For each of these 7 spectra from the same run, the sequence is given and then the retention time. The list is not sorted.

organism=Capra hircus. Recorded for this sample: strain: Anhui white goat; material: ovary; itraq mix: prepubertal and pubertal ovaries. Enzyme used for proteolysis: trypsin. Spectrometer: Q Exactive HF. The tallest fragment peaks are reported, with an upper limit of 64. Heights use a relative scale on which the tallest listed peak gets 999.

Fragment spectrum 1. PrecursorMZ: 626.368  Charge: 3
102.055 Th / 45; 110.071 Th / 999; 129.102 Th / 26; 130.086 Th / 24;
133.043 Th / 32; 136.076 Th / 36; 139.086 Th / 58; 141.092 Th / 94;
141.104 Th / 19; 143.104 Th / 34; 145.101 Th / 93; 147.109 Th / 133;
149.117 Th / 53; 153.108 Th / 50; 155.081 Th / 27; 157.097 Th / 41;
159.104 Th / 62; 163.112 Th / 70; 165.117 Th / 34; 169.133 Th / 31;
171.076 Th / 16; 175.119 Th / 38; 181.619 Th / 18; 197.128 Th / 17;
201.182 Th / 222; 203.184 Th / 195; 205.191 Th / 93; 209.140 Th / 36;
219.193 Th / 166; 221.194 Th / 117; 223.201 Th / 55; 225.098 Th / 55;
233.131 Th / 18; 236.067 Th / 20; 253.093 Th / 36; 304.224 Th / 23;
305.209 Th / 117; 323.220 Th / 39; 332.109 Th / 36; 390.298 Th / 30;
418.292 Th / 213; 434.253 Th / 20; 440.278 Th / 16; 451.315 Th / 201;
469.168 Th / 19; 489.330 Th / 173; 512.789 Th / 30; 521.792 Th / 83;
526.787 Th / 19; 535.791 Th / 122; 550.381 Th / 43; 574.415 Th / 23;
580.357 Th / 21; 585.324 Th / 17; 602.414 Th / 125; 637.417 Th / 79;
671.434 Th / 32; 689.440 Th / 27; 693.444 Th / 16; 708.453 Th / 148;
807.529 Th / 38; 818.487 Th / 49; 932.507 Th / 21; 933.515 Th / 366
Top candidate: [iTRAQ8plex]-LAISEDHVASVK[iTRAQ8plex], probability 99%
Ion assignments:
102.055 Th / 45 <immonium E>; 110.071 Th / 999 <immonium H>; 129.102 Th / 26 <?>; 130.086 Th / 24 <?>;
133.043 Th / 32 <?>; 136.076 Th / 36 <?>; 139.086 Th / 58 <?>; 141.092 Th / 94 <?>;
141.104 Th / 19 <?>; 143.104 Th / 34 <?>; 145.101 Th / 93 <?>; 147.109 Th / 133 <?>;
149.117 Th / 53 <?>; 153.108 Th / 50 <?>; 155.081 Th / 27 <?>; 157.097 Th / 41 <?>;
159.104 Th / 62 <?>; 163.112 Th / 70 <?>; 165.117 Th / 34 <?>; 169.133 Th / 31 <?>;
171.076 Th / 16 <?>; 175.119 Th / 38 <?>; 181.619 Th / 18 <?>; 197.128 Th / 17 <?>;
201.182 Th / 222 <?>; 203.184 Th / 195 <?>; 205.191 Th / 93 <?>; 209.140 Th / 36 <?>;
219.193 Th / 166 <?>; 221.194 Th / 117 <?>; 223.201 Th / 55 <?>; 225.098 Th / 55 <internal DH-CO>;
233.131 Th / 18 <?>; 236.067 Th / 20 <?>; 253.093 Th / 36 <internal DH>; 304.224 Th / 23 <?>;
305.209 Th / 117 <tag ion>; 323.220 Th / 39 <?>; 332.109 Th / 36 <internal SED>; 390.298 Th / 30 <a1>;
418.292 Th / 213 <b1>; 434.253 Th / 20 <?>; 440.278 Th / 16 <?>; 451.315 Th / 201 <y1>;
469.168 Th / 19 <internal SEDH>; 489.330 Th / 173 <b2>; 512.789 Th / 30 <?>; 521.792 Th / 83 <y7-NH3(2+)>;
526.787 Th / 19 <b7-H2O(2+)>; 535.791 Th / 122 <b7(2+)>; 550.381 Th / 43 <y2>; 574.415 Th / 23 <a3>;
580.357 Th / 21 <?>; 585.324 Th / 17 <b8(2+)>; 602.414 Th / 125 <b3>; 637.417 Th / 79 <y3>;
671.434 Th / 32 <b4-H2O>; 689.440 Th / 27 <b4>; 693.444 Th / 16 <?>; 708.453 Th / 148 <y4>;
807.529 Th / 38 <y5>; 818.487 Th / 49 <b5>; 932.507 Th / 21 <?>; 933.515 Th / 366 <b6>
Retention time: 35.3 min

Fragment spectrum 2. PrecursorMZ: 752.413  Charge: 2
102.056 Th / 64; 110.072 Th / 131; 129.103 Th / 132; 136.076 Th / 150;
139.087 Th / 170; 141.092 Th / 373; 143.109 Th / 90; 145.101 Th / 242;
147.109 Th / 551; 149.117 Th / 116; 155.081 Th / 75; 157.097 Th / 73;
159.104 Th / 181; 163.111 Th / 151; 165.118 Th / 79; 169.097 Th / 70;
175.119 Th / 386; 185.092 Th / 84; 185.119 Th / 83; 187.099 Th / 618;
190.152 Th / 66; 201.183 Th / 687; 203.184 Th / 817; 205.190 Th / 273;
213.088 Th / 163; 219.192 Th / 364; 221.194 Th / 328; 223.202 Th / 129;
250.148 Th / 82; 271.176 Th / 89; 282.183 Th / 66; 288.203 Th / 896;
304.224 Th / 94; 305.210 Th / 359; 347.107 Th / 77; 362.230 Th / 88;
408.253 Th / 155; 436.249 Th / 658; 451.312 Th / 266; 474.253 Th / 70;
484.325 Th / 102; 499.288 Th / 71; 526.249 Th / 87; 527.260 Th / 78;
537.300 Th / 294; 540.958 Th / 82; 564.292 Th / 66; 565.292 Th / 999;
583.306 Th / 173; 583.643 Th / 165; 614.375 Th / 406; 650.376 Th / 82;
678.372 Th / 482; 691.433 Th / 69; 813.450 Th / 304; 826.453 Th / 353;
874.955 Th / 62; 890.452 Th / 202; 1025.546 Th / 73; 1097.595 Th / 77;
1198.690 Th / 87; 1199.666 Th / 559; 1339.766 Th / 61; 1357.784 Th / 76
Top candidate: [iTRAQ8plex]-MELPDYK[iTRAQ8plex], probability 95%
Ion assignments:
102.056 Th / 64 <?>; 110.072 Th / 131 <?>; 129.103 Th / 132 <?>; 136.076 Th / 150 <immonium Y>;
139.087 Th / 170 <?>; 141.092 Th / 373 <?>; 143.109 Th / 90 <?>; 145.101 Th / 242 <?>;
147.109 Th / 551 <?>; 149.117 Th / 116 <?>; 155.081 Th / 75 <?>; 157.097 Th / 73 <?>;
159.104 Th / 181 <?>; 163.111 Th / 151 <?>; 165.118 Th / 79 <?>; 169.097 Th / 70 <?>;
175.119 Th / 386 <?>; 185.092 Th / 84 <?>; 185.119 Th / 83 <?>; 187.099 Th / 618 <?>;
190.152 Th / 66 <?>; 201.183 Th / 687 <?>; 203.184 Th / 817 <?>; 205.190 Th / 273 <?>;
213.088 Th / 163 <?>; 219.192 Th / 364 <?>; 221.194 Th / 328 <?>; 223.202 Th / 129 <?>;
250.148 Th / 82 <?>; 271.176 Th / 89 <?>; 282.183 Th / 66 <?>; 288.203 Th / 896 <?>;
304.224 Th / 94 <?>; 305.210 Th / 359 <tag ion>; 347.107 Th / 77 <?>; 362.230 Th / 88 <?>;
408.253 Th / 155 <a1>; 436.249 Th / 658 <b1>; 451.312 Th / 266 <y1>; 474.253 Th / 70 <?>;
484.325 Th / 102 <?>; 499.288 Th / 71 <?>; 526.249 Th / 87 <?>; 527.260 Th / 78 <?>;
537.300 Th / 294 <a2>; 540.958 Th / 82 <?>; 564.292 Th / 66 <?>; 565.292 Th / 999 <b2>;
583.306 Th / 173 <?>; 583.643 Th / 165 <?>; 614.375 Th / 406 <y2>; 650.376 Th / 82 <a3>;
678.372 Th / 482 <b3>; 691.433 Th / 69 <?>; 813.450 Th / 304 <?>; 826.453 Th / 353 <y4>;
874.955 Th / 62 <?>; 890.452 Th / 202 <b5>; 1025.546 Th / 73 <?>; 1097.595 Th / 77 <?>;
1198.690 Th / 87 <?>; 1199.666 Th / 559 <?>; 1339.766 Th / 61 <?>; 1357.784 Th / 76 <?>
Retention time: 38.6 min

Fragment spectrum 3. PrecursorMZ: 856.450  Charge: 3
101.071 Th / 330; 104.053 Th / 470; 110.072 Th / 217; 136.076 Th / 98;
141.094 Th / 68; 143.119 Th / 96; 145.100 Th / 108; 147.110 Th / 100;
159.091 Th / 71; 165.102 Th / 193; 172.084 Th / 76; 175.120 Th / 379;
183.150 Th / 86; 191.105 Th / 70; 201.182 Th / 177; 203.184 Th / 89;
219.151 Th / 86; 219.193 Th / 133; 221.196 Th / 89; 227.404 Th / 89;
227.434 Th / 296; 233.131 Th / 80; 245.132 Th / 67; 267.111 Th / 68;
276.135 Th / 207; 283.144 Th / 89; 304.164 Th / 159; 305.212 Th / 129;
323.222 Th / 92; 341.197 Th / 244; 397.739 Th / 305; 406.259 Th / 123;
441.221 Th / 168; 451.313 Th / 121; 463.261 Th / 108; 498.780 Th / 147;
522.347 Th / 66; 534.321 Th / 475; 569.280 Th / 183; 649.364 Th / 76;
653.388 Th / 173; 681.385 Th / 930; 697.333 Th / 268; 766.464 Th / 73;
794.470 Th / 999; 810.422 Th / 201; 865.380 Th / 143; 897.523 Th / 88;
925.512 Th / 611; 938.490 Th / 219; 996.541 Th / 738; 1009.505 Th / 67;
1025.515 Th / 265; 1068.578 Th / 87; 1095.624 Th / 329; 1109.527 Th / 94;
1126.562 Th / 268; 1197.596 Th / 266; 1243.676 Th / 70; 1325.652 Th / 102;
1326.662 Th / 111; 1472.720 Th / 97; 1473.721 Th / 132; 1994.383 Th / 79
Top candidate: [iTRAQ8plex]-TQFLMAVFQATSQIQQHER, probability 99%
Ion assignments:
101.071 Th / 330 <immonium Q>; 104.053 Th / 470 <immonium M>; 110.072 Th / 217 <immonium H>; 136.076 Th / 98 <?>;
141.094 Th / 68 <?>; 143.119 Th / 96 <?>; 145.100 Th / 108 <?>; 147.110 Th / 100 <?>;
159.091 Th / 71 <?>; 165.102 Th / 193 <?>; 172.084 Th / 76 <?>; 175.120 Th / 379 <y1>;
183.150 Th / 86 <?>; 191.105 Th / 70 <?>; 201.182 Th / 177 <?>; 203.184 Th / 89 <?>;
219.151 Th / 86 <?>; 219.193 Th / 133 <?>; 221.196 Th / 89 <?>; 227.404 Th / 89 <?>;
227.434 Th / 296 <?>; 233.131 Th / 80 <?>; 245.132 Th / 67 <internal LM>; 267.111 Th / 68 <internal HE>;
276.135 Th / 207 <y4-H2O(2+)>; 283.144 Th / 89 <?>; 304.164 Th / 159 <y2>; 305.212 Th / 129 <tag ion>;
323.222 Th / 92 <?>; 341.197 Th / 244 <?>; 397.739 Th / 305 <?>; 406.259 Th / 123 <b1>;
441.221 Th / 168 <y3>; 451.313 Th / 121 <?>; 463.261 Th / 108 <?>; 498.780 Th / 147 <?>;
522.347 Th / 66 <?>; 534.321 Th / 475 <b2>; 569.280 Th / 183 <y4>; 649.364 Th / 76 <?>;
653.388 Th / 173 <a3>; 681.385 Th / 930 <b3>; 697.333 Th / 268 <y5>; 766.464 Th / 73 <?>;
794.470 Th / 999 <b4>; 810.422 Th / 201 <y6>; 865.380 Th / 143 <?>; 897.523 Th / 88 <a5>;
925.512 Th / 611 <b5>; 938.490 Th / 219 <y7>; 996.541 Th / 738 <b6>; 1009.505 Th / 67 <?>;
1025.515 Th / 265 <y8>; 1068.578 Th / 87 <?>; 1095.624 Th / 329 <b7>; 1109.527 Th / 94 <y9-NH3>;
1126.562 Th / 268 <y9>; 1197.596 Th / 266 <y10>; 1243.676 Th / 70 <?>; 1325.652 Th / 102 <y11>;
1326.662 Th / 111 <y11 13C>; 1472.720 Th / 97 <y12>; 1473.721 Th / 132 <y12 13C>; 1994.383 Th / 79 <?>
Retention time: 58.9 min

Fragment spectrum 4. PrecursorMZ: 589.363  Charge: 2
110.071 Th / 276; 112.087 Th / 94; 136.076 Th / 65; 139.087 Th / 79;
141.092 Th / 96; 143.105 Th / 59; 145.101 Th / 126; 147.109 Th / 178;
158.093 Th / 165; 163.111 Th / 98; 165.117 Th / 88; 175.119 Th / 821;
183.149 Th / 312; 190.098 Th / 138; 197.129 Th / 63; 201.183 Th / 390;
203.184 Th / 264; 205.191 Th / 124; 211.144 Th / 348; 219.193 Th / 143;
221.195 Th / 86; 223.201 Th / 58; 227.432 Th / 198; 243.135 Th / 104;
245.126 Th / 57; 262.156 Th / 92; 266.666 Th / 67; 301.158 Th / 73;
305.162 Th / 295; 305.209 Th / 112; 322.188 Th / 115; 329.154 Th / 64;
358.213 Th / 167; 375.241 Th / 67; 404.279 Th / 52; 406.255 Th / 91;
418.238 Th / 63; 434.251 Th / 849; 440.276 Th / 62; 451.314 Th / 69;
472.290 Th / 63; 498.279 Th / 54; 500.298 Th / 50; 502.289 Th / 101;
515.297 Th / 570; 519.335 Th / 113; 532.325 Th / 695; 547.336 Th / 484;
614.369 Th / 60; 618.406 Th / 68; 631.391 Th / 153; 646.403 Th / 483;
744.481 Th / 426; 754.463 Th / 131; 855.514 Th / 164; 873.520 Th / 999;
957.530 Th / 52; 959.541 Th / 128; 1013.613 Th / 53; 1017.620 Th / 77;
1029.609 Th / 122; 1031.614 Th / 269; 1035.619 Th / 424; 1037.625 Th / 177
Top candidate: [iTRAQ8plex]-EIVPLFR, probability 95%
Ion assignments:
110.071 Th / 276 <?>; 112.087 Th / 94 <immonium R-NH3>; 136.076 Th / 65 <?>; 139.087 Th / 79 <?>;
141.092 Th / 96 <?>; 143.105 Th / 59 <?>; 145.101 Th / 126 <?>; 147.109 Th / 178 <?>;
158.093 Th / 165 <y1-NH3>; 163.111 Th / 98 <?>; 165.117 Th / 88 <?>; 175.119 Th / 821 <y1>;
183.149 Th / 312 <internal PL-CO>; 190.098 Th / 138 <?>; 197.129 Th / 63 <internal VP>; 201.183 Th / 390 <?>;
203.184 Th / 264 <?>; 205.191 Th / 124 <?>; 211.144 Th / 348 <internal PL>; 219.193 Th / 143 <?>;
221.195 Th / 86 <?>; 223.201 Th / 58 <?>; 227.432 Th / 198 <?>; 243.135 Th / 104 <?>;
245.126 Th / 57 <?>; 262.156 Th / 92 <?>; 266.666 Th / 67 <y4(2+)>; 301.158 Th / 73 <?>;
305.162 Th / 295 <y2-NH3>; 305.209 Th / 112 <?>; 322.188 Th / 115 <y2>; 329.154 Th / 64 <?>;
358.213 Th / 167 <internal PLF>; 375.241 Th / 67 <?>; 404.279 Th / 52 <?>; 406.255 Th / 91 <a1>;
418.238 Th / 63 <y3-NH3>; 434.251 Th / 849 <b1>; 440.276 Th / 62 <?>; 451.314 Th / 69 <?>;
472.290 Th / 63 <?>; 498.279 Th / 54 <?>; 500.298 Th / 50 <?>; 502.289 Th / 101 <?>;
515.297 Th / 570 <y4-NH3>; 519.335 Th / 113 <a2>; 532.325 Th / 695 <y4>; 547.336 Th / 484 <b2>;
614.369 Th / 60 <y5-NH3>; 618.406 Th / 68 <a3>; 631.391 Th / 153 <y5>; 646.403 Th / 483 <b3>;
744.481 Th / 426 <y6>; 754.463 Th / 131 <?>; 855.514 Th / 164 <?>; 873.520 Th / 999 <?>;
957.530 Th / 52 <?>; 959.541 Th / 128 <?>; 1013.613 Th / 53 <?>; 1017.620 Th / 77 <?>;
1029.609 Th / 122 <?>; 1031.614 Th / 269 <?>; 1035.619 Th / 424 <?>; 1037.625 Th / 177 <?>
Retention time: 48.1 min

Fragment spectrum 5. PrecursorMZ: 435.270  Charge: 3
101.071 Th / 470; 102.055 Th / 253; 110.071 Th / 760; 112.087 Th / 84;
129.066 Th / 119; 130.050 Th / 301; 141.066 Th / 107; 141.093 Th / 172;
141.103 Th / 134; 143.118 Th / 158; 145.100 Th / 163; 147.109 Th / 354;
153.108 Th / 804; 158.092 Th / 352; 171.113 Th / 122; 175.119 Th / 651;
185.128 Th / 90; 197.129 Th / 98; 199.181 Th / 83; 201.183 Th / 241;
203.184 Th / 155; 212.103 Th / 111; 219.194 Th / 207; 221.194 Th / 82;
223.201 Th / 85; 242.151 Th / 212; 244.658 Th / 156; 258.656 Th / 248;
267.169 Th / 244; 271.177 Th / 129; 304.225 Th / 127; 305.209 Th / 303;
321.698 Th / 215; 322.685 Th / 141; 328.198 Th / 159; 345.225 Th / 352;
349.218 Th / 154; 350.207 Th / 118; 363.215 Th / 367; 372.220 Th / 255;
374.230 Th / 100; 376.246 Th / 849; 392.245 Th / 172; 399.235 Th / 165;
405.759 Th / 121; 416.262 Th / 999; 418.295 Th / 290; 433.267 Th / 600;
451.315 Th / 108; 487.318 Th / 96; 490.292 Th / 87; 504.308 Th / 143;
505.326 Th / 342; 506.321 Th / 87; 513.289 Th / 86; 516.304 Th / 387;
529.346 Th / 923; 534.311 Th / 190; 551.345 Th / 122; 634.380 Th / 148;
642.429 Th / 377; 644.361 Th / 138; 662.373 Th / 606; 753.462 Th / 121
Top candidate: [iTRAQ8plex]-AGTQLLAGLR, probability 99%
Ion assignments:
101.071 Th / 470 <immonium Q>; 102.055 Th / 253 <?>; 110.071 Th / 760 <?>; 112.087 Th / 84 <immonium R-NH3>;
129.066 Th / 119 <internal AG>; 130.050 Th / 301 <?>; 141.066 Th / 107 <?>; 141.093 Th / 172 <?>;
141.103 Th / 134 <?>; 143.118 Th / 158 <internal GL-CO>; 145.100 Th / 163 <?>; 147.109 Th / 354 <?>;
153.108 Th / 804 <?>; 158.092 Th / 352 <y1-NH3>; 171.113 Th / 122 <internal GL>; 175.119 Th / 651 <y1>;
185.128 Th / 90 <internal LA>; 197.129 Th / 98 <?>; 199.181 Th / 83 <?>; 201.183 Th / 241 <?>;
203.184 Th / 155 <?>; 212.103 Th / 111 <?>; 219.194 Th / 207 <?>; 221.194 Th / 82 <?>;
223.201 Th / 85 <?>; 242.151 Th / 212 <internal QL>; 244.658 Th / 156 <?>; 258.656 Th / 248 <?>;
267.169 Th / 244 <?>; 271.177 Th / 129 <y2-NH3>; 304.225 Th / 127 <?>; 305.209 Th / 303 <?>;
321.698 Th / 215 <?>; 322.685 Th / 141 <?>; 328.198 Th / 159 <y3-NH3>; 345.225 Th / 352 <y3>;
349.218 Th / 154 <?>; 350.207 Th / 118 <?>; 363.215 Th / 367 <?>; 372.220 Th / 255 <?>;
374.230 Th / 100 <?>; 376.246 Th / 849 <b1>; 392.245 Th / 172 <?>; 399.235 Th / 165 <y4-NH3>;
405.759 Th / 121 <?>; 416.262 Th / 999 <y4>; 418.295 Th / 290 <?>; 433.267 Th / 600 <b2>;
451.315 Th / 108 <?>; 487.318 Th / 96 <?>; 490.292 Th / 87 <?>; 504.308 Th / 143 <?>;
505.326 Th / 342 <?>; 506.321 Th / 87 <a3>; 513.289 Th / 86 <?>; 516.304 Th / 387 <b3-H2O>;
529.346 Th / 923 <y5>; 534.311 Th / 190 <b3>; 551.345 Th / 122 <?>; 634.380 Th / 148 <a4>;
642.429 Th / 377 <y6>; 644.361 Th / 138 <b4-H2O>; 662.373 Th / 606 <b4>; 753.462 Th / 121 <y7-NH3>
Retention time: 44.1 min

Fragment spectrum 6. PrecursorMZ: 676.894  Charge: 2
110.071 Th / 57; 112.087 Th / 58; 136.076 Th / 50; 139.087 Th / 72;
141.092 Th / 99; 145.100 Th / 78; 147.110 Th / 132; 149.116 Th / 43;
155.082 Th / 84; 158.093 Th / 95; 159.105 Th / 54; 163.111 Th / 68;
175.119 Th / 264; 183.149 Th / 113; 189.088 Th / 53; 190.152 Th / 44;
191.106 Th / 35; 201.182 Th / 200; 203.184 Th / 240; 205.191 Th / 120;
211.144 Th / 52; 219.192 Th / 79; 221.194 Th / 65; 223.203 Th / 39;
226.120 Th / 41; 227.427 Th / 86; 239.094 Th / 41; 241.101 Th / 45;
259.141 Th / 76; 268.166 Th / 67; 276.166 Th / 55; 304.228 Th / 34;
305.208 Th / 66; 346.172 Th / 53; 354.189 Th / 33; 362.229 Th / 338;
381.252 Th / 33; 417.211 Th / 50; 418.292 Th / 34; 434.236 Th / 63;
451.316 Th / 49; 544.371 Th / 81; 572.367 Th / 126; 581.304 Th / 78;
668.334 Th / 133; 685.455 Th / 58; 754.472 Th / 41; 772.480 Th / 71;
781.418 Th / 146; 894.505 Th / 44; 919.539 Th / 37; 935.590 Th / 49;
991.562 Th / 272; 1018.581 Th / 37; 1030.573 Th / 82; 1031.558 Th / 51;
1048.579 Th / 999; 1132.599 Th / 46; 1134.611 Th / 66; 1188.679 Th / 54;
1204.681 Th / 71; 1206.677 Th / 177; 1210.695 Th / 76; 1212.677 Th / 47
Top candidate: [iTRAQ8plex]-GPILSFASTR, probability 99%
Ion assignments:
110.071 Th / 57 <?>; 112.087 Th / 58 <immonium R-NH3>; 136.076 Th / 50 <?>; 139.087 Th / 72 <?>;
141.092 Th / 99 <?>; 145.100 Th / 78 <?>; 147.110 Th / 132 <?>; 149.116 Th / 43 <?>;
155.082 Th / 84 <?>; 158.093 Th / 95 <y1-NH3>; 159.105 Th / 54 <?>; 163.111 Th / 68 <?>;
175.119 Th / 264 <y1>; 183.149 Th / 113 <?>; 189.088 Th / 53 <?>; 190.152 Th / 44 <?>;
191.106 Th / 35 <?>; 201.182 Th / 200 <?>; 203.184 Th / 240 <?>; 205.191 Th / 120 <?>;
211.144 Th / 52 <?>; 219.192 Th / 79 <?>; 221.194 Th / 65 <?>; 223.203 Th / 39 <?>;
226.120 Th / 41 <?>; 227.427 Th / 86 <?>; 239.094 Th / 41 <?>; 241.101 Th / 45 <?>;
259.141 Th / 76 <y2-NH3>; 268.166 Th / 67 <?>; 276.166 Th / 55 <y2>; 304.228 Th / 34 <?>;
305.208 Th / 66 <?>; 346.172 Th / 53 <y3-NH3>; 354.189 Th / 33 <?>; 362.229 Th / 338 <b1>;
381.252 Th / 33 <?>; 417.211 Th / 50 <y4-NH3>; 418.292 Th / 34 <?>; 434.236 Th / 63 <y4>;
451.316 Th / 49 <?>; 544.371 Th / 81 <a3>; 572.367 Th / 126 <b3>; 581.304 Th / 78 <y5>;
668.334 Th / 133 <y6>; 685.455 Th / 58 <b4>; 754.472 Th / 41 <b5-H2O>; 772.480 Th / 71 <b5>;
781.418 Th / 146 <y7>; 894.505 Th / 44 <y8>; 919.539 Th / 37 <?>; 935.590 Th / 49 <?>;
991.562 Th / 272 <y9>; 1018.581 Th / 37 <?>; 1030.573 Th / 82 <?>; 1031.558 Th / 51 <?>;
1048.579 Th / 999 <?>; 1132.599 Th / 46 <?>; 1134.611 Th / 66 <?>; 1188.679 Th / 54 <?>;
1204.681 Th / 71 <?>; 1206.677 Th / 177 <?>; 1210.695 Th / 76 <?>; 1212.677 Th / 47 <?>
Retention time: 44.1 min

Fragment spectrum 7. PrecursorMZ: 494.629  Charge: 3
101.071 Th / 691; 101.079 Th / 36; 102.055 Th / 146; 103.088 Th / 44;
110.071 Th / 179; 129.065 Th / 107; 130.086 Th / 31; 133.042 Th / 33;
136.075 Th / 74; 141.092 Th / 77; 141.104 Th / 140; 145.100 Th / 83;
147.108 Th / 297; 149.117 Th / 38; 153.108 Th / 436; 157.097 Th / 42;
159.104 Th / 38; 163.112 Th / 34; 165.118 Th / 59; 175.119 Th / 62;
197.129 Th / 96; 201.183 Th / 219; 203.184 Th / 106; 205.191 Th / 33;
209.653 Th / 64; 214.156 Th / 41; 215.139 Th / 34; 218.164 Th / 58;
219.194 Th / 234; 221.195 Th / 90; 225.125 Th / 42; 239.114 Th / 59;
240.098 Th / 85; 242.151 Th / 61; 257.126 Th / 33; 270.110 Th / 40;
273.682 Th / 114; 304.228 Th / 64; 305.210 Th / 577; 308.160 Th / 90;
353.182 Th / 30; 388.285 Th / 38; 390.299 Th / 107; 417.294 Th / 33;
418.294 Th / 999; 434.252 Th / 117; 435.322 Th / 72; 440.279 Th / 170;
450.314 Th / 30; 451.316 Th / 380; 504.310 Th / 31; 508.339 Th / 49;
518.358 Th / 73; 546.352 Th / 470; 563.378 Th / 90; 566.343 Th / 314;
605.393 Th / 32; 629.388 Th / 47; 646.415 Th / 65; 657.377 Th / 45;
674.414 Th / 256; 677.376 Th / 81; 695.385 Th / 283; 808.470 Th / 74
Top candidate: [iTRAQ8plex]-LQQLEDK[iTRAQ8plex], probability 99%
Ion assignments:
101.071 Th / 691 <immonium Q>; 101.079 Th / 36 <?>; 102.055 Th / 146 <immonium E>; 103.088 Th / 44 <?>;
110.071 Th / 179 <?>; 129.065 Th / 107 <?>; 130.086 Th / 31 <?>; 133.042 Th / 33 <?>;
136.075 Th / 74 <?>; 141.092 Th / 77 <?>; 141.104 Th / 140 <?>; 145.100 Th / 83 <?>;
147.108 Th / 297 <?>; 149.117 Th / 38 <?>; 153.108 Th / 436 <?>; 157.097 Th / 42 <?>;
159.104 Th / 38 <?>; 163.112 Th / 34 <?>; 165.118 Th / 59 <?>; 175.119 Th / 62 <?>;
197.129 Th / 96 <?>; 201.183 Th / 219 <?>; 203.184 Th / 106 <?>; 205.191 Th / 33 <?>;
209.653 Th / 64 <?>; 214.156 Th / 41 <?>; 215.139 Th / 34 <?>; 218.164 Th / 58 <?>;
219.194 Th / 234 <?>; 221.195 Th / 90 <?>; 225.125 Th / 42 <?>; 239.114 Th / 59 <?>;
240.098 Th / 85 <?>; 242.151 Th / 61 <?>; 257.126 Th / 33 <?>; 270.110 Th / 40 <?>;
273.682 Th / 114 <?>; 304.228 Th / 64 <?>; 305.210 Th / 577 <tag ion>; 308.160 Th / 90 <?>;
353.182 Th / 30 <?>; 388.285 Th / 38 <?>; 390.299 Th / 107 <a1>; 417.294 Th / 33 <?>;
418.294 Th / 999 <b1>; 434.252 Th / 117 <?>; 435.322 Th / 72 <?>; 440.279 Th / 170 <?>;
450.314 Th / 30 <?>; 451.316 Th / 380 <y1>; 504.310 Th / 31 <?>; 508.339 Th / 49 <?>;
518.358 Th / 73 <a2>; 546.352 Th / 470 <b2>; 563.378 Th / 90 <?>; 566.343 Th / 314 <y2>;
605.393 Th / 32 <?>; 629.388 Th / 47 <?>; 646.415 Th / 65 <a3>; 657.377 Th / 45 <?>;
674.414 Th / 256 <b3>; 677.376 Th / 81 <y3-H2O>; 695.385 Th / 283 <y3>; 808.470 Th / 74 <y4>
Retention time: 35.5 min